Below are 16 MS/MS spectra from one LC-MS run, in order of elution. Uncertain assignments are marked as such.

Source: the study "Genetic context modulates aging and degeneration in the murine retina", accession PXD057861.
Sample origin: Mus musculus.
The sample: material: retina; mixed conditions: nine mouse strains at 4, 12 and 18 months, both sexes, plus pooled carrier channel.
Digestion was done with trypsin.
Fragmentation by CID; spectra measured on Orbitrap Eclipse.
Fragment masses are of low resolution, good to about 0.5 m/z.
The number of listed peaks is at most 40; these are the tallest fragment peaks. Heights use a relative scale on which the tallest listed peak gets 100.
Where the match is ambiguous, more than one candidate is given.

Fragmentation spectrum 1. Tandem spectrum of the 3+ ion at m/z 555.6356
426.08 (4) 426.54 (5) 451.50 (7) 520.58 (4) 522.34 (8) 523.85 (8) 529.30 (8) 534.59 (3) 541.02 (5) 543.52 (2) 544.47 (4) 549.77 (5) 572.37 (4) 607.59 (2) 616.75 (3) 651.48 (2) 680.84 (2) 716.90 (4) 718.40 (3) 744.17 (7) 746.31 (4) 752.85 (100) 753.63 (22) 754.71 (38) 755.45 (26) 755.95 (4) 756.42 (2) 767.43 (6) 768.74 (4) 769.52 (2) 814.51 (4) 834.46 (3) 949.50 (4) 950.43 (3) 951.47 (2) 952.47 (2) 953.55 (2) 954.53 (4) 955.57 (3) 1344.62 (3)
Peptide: (+304.21)-C(+57.02)RTEYEAK(+304.21)
Assignment confidence: 0.90
Close rivals: none close
Mods: a TMTpro tag on the N-terminus, carbamidomethylation on C1 and a TMTpro tag on K8 | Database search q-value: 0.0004 | Taxon: Mus musculus
Fragment ions: 451.50: y1, 522.34: y2, 651.48: y3, 814.51: y4, 426.54: b4(2+), 572.37: b6(2+), 834.46: b4-NH3, 549.77: p-H2O(3+)

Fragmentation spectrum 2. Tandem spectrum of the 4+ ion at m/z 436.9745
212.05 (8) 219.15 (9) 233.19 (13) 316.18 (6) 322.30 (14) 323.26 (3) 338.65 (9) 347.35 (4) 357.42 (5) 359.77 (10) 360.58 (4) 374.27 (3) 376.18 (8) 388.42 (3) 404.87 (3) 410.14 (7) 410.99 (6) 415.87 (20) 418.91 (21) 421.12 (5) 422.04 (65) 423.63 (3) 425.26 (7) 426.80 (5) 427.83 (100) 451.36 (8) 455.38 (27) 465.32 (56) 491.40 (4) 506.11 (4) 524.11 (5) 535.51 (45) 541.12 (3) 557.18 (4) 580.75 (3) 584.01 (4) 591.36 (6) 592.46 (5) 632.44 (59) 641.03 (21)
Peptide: (+304.21)-C(+57.02)PNC(+57.02)GTHYK(+304.21)
Assignment confidence: 0.99
Close rivals: none close
Mods: a TMTpro tag on the N-terminus, carbamidomethylation on C1, carbamidomethylation on C4 and a TMTpro tag on K9 | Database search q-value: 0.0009
Fragment ions: 451.36: y1, 426.80: y4(2+), 455.38: y5(2+), 535.51: y6(2+), 641.03: y8(2+), 427.83: y8(3+), 465.32: b1, 233.19: b1(2+), 338.65: b3(2+), 418.91: b4(2+)

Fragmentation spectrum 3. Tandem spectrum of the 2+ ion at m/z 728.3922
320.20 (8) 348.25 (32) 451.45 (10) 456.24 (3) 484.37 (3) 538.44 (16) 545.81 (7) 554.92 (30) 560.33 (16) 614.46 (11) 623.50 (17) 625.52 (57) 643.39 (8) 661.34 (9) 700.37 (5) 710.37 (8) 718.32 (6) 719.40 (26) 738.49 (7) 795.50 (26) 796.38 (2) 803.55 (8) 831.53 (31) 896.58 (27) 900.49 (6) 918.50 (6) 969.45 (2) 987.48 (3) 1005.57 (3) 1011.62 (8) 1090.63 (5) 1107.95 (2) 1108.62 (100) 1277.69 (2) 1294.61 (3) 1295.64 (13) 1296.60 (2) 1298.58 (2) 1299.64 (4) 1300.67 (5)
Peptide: no peptide assigned

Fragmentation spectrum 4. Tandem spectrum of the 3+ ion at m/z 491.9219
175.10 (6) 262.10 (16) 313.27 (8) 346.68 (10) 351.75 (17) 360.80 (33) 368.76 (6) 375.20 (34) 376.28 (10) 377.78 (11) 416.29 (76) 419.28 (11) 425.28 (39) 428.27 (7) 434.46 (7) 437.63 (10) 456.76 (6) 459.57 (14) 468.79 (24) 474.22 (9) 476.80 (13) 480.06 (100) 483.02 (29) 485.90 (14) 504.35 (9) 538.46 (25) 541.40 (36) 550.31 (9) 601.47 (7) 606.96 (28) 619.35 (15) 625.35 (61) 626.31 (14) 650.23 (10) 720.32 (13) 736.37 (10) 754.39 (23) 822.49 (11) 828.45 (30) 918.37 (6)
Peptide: (+304.21)-AQDTESYLSR
Assignment confidence: 0.99
Close rivals: none close
Mods: a TMTpro tag on the N-terminus | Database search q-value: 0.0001
Fragment ions: 175.10: y1, 262.10: y2, 375.20: y3, 625.35: y5, 313.27: y5(2+), 754.39: y6, 377.78: y6(2+), 428.27: y7(2+), 504.35: b2, 619.35: b3, 720.32: b4, 360.80: b4(2+), 425.28: b5(2+), 468.79: b6(2+), 606.96: b8(2+), 650.23: b9(2+), 736.37: y6-H2O, 368.76: y6-H2O(2+), 419.28: y7-H2O(2+), 476.80: y8-H2O(2+), 601.47: b3-H2O, 416.29: b5-H2O(2+), 918.37: b6-H2O, 541.40: b7-H2O(2+), 626.31: y5+i

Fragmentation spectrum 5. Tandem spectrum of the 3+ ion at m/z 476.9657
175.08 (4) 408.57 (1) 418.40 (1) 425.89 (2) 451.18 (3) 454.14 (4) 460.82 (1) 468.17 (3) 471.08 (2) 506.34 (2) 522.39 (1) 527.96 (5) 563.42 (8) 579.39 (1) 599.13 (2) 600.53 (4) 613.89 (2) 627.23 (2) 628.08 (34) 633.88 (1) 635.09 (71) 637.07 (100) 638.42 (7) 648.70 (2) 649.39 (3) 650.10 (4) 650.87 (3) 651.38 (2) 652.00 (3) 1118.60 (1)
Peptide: none found

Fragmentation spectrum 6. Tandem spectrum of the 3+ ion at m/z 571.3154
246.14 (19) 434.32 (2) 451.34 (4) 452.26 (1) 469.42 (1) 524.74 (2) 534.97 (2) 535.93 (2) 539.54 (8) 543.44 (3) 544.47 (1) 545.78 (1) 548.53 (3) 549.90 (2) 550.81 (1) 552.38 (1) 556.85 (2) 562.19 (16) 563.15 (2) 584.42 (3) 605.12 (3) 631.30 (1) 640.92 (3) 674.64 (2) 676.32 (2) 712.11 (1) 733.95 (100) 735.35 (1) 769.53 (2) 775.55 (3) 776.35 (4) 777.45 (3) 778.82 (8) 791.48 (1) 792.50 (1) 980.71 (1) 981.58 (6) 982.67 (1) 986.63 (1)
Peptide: unknown

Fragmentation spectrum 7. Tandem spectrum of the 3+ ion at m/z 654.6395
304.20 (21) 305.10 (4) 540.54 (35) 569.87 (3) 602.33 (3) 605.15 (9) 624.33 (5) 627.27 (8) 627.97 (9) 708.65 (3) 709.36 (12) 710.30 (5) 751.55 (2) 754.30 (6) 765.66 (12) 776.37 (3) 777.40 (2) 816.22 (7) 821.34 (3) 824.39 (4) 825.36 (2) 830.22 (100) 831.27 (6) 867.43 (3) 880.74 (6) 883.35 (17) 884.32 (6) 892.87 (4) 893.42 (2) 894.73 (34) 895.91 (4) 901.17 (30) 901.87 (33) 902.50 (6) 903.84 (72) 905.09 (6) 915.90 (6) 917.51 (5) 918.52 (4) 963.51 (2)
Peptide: (+304.21)-C(+57.02)C(+57.02)EEVRDYIEER
Assignment confidence: 0.99
Close rivals: none close
Mods: a TMTpro tag on the N-terminus, carbamidomethylation on C1 and carbamidomethylation on C2 | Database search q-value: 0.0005 | Taxon: Mus musculus
Fragment ions: 304.20: y2, 709.36: y5, 824.39: y6, 540.54: y8(2+), 605.15: y9(2+), 754.30: b3, 883.35: b4, 569.87: b6(2+), 627.27: b7(2+), 765.66: b9(2+), 830.22: b10(2+), 894.73: b11(2+), 710.30: y5+i, 825.36: y6+i, 884.32: b4+i

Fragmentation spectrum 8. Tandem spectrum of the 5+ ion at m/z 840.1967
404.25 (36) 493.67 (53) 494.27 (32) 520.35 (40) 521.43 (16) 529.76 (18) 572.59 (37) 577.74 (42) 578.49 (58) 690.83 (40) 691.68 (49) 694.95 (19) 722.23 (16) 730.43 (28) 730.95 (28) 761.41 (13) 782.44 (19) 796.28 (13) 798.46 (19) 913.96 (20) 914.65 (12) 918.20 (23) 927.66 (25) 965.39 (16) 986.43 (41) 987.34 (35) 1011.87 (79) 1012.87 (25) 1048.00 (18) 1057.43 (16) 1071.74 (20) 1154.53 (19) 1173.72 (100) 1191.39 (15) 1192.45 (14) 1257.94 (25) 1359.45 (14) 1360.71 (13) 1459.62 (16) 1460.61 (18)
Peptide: (+304.21)-VPAPESTASDEAPGAPAPPEPPESC(+57.02)APEPAPEGPSQSER
Assignment confidence: 0.90
Close rivals: none close
Mods: a TMTpro tag on the N-terminus and carbamidomethylation on C25 | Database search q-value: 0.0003 | Taxon: Mus musculus
Fragment ions: 986.43: y9, 1057.43: y10, 1154.53: y11, 577.74: y11(2+), 690.83: y13(2+), 914.65: y17(2+), 1011.87: y19(2+), 404.25: b1, 798.46: b5, 694.95: b11(2+), 1459.62: b12, 730.43: b12(2+), 1460.61: y29-H2O(2+), 493.67: y9(2+) or b7(2+), 1360.71: a11 or y27-H2O(2+)

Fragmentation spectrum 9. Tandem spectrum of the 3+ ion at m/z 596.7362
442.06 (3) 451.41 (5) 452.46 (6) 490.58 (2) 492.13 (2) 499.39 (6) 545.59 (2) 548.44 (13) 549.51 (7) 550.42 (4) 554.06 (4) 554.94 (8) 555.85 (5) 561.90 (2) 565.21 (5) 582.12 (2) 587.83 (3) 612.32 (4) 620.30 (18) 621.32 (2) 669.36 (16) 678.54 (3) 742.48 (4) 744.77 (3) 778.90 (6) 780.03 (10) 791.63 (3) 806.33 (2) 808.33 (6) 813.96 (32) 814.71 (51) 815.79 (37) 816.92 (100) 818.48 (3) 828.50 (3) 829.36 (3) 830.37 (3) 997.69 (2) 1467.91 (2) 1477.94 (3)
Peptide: (+304.21)-FLLINK(+304.21)K(+304.21)
Assignment confidence: 0.90
Close rivals: none close
Mods: a TMTpro tag on the N-terminus, a TMTpro tag on K6 and a TMTpro tag on K7 | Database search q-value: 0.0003 | Taxon: Mus musculus
Fragment ions: 451.41: y1, 997.69: y3, 499.39: y3(2+), 452.46: b1, 678.54: b3, 791.63: b4, 548.44: b2-NH3, 669.36: y6(2+) or b6(2+)

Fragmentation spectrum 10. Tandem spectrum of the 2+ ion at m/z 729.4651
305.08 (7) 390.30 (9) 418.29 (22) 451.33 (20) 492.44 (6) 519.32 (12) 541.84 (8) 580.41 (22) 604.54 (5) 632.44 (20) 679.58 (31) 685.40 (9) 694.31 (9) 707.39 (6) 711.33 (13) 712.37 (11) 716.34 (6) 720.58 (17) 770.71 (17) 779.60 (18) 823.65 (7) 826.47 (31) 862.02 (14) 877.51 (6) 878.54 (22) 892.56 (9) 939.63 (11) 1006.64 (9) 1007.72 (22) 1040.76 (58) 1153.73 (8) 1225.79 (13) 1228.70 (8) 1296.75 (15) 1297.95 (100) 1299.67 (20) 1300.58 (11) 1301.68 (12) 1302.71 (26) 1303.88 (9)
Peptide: (+304.21)-LTILFDK(+304.21)
Assignment confidence: 0.85
Close rivals: (+304.21)-LTLLFDK(+304.21) (prob. 0.15)
Mods: a TMTpro tag on the N-terminus and a TMTpro tag on K7
Fragment ions, taking the likeliest candidate: 451.33: y1, 826.47: y4, 939.63: y5, 1040.76: y6, 418.29: b1, 519.32: b2, 632.44: b3, 892.56: b5, 1007.72: b6, 390.30: a1, 604.54: a3, 720.58: p-H2O(2+)

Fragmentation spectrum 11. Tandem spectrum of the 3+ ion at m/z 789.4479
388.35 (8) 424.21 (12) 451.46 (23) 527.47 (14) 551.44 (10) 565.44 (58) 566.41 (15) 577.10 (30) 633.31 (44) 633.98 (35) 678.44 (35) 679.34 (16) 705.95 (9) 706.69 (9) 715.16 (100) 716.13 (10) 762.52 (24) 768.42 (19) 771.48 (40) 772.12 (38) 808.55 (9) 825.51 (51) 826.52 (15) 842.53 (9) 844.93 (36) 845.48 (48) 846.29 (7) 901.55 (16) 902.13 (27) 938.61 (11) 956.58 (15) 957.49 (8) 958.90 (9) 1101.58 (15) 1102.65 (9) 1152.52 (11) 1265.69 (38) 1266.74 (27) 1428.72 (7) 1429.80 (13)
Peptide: (+304.21)-SSSIYNPVIYIM(+15.99)LNK(+304.21)
Assignment confidence: 0.99
Close rivals: none close
Mods: a TMTpro tag on the N-terminus, oxidation on M12 and a TMTpro tag on K15 | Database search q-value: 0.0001 | Taxon: Mus musculus
Fragment ions: 565.44: y2, 678.44: y3, 825.51: y4, 938.61: y5, 1101.58: y6, 551.44: y6(2+), 842.53: b5, 956.58: b6, 527.47: b7(2+), 1152.52: b8, 577.10: b8(2+), 1265.69: b9, 633.31: b9(2+), 1428.72: b10, 715.16: b10(2+), 771.48: b11(2+), 958.90: b14(2+), 808.55: y4-NH3, 762.52: b11-H2O(2+), 451.46: y1 or a2, 705.95: y9(2+) or b10-H2O(2+), 844.93: b12(2+) or y11(2+), 826.52: y4+i, 957.49: b6+i, 1102.65: y6+i, 1266.74: b9+i

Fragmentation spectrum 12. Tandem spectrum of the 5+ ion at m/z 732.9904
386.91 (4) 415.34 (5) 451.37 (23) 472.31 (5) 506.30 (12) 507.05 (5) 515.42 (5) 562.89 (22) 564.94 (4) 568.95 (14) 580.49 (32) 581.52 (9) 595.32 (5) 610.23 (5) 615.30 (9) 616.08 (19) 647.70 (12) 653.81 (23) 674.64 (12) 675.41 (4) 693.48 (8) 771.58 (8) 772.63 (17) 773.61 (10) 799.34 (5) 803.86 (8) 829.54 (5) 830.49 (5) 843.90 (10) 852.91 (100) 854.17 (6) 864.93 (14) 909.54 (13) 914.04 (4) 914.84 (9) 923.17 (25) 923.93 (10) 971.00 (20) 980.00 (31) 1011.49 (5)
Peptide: (+304.21)-SLGPLGGGGQTWEGSGVLPC(+57.02)VGTPAEQALEK(+304.21)
Assignment confidence: 0.90
Close rivals: none close
Mods: a TMTpro tag on the N-terminus, carbamidomethylation on C20 and a TMTpro tag on K31 | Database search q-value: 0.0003
Fragment ions: 451.37: y1, 580.49: y2, 693.48: y3, 595.32: y8(2+), 674.64: y10(2+), 852.91: y13(2+), 772.63: b5, 829.54: b6, 923.17: b17(2+), 980.00: b18(2+), 914.04: b17-H2O(2+), 581.52: y2+i, 773.61: b5+i

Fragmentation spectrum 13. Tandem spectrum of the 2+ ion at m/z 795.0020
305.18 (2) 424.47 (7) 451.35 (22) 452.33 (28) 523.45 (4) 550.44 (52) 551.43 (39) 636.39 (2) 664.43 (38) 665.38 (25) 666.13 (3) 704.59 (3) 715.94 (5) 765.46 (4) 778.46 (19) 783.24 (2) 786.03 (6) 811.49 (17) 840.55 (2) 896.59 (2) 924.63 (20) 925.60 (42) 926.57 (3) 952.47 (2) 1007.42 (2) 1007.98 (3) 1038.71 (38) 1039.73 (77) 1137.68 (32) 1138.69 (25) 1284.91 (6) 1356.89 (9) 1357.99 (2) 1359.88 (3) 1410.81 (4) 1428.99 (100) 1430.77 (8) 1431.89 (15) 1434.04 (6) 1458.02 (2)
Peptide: (+304.21)-FVIFLDVK(+304.21)
Assignment confidence: 0.99
Close rivals: none close
Mods: a TMTpro tag on the N-terminus and a TMTpro tag on K8 | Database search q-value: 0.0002 | Taxon: Mus musculus
Fragment ions: 451.35: y1, 550.44: y2, 778.46: y4, 925.60: y5, 1038.71: y6, 1137.68: y7, 452.33: b1, 664.43: b3, 811.49: b4, 924.63: b5, 1039.73: b6, 523.45: a2, 636.39: a3, 896.59: a5, 786.03: p-H2O(2+), 926.57: y5+i

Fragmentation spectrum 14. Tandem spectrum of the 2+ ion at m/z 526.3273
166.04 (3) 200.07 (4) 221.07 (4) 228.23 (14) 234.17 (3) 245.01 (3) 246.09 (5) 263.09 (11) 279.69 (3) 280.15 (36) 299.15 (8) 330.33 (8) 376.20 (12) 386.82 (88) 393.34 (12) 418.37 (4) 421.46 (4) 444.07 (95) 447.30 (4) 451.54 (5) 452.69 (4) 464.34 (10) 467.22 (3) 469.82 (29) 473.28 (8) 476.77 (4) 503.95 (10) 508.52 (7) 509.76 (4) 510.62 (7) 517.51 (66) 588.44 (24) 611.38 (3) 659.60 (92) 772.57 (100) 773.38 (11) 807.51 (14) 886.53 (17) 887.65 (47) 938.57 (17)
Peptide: (+304.21)-IAVLANF
Assignment confidence: 0.70
Close rivals: (+304.21)-IAVLNAF (prob. 0.05)
Fragment ions, taking the likeliest candidate: 166.04: y1, 280.15: y2, 464.34: y4, 418.37: b1, 588.44: b3, 772.57: b5, 886.53: b6, 263.09: y2-NH3, 447.30: y4-NH3, 517.51: p-H2O(2+), 773.38: b5+i

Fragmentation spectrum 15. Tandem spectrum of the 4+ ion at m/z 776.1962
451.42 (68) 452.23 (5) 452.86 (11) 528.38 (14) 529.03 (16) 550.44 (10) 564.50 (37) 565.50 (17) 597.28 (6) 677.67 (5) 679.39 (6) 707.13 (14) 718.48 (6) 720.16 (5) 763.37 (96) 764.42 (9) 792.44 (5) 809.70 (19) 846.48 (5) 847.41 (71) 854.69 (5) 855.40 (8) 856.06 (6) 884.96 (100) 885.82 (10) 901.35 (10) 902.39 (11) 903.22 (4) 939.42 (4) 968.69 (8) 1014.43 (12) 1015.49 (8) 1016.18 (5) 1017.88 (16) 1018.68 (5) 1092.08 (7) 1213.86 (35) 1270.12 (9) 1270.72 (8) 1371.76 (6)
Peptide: unknown

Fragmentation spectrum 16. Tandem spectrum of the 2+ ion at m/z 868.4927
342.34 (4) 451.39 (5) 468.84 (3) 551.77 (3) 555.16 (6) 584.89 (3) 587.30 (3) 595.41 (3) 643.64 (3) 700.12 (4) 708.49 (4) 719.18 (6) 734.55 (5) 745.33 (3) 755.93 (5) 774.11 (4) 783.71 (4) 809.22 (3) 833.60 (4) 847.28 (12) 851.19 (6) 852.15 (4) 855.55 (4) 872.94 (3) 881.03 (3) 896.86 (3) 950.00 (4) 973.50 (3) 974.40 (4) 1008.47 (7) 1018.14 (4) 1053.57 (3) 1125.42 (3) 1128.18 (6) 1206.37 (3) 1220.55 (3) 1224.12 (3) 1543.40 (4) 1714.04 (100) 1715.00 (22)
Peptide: unknown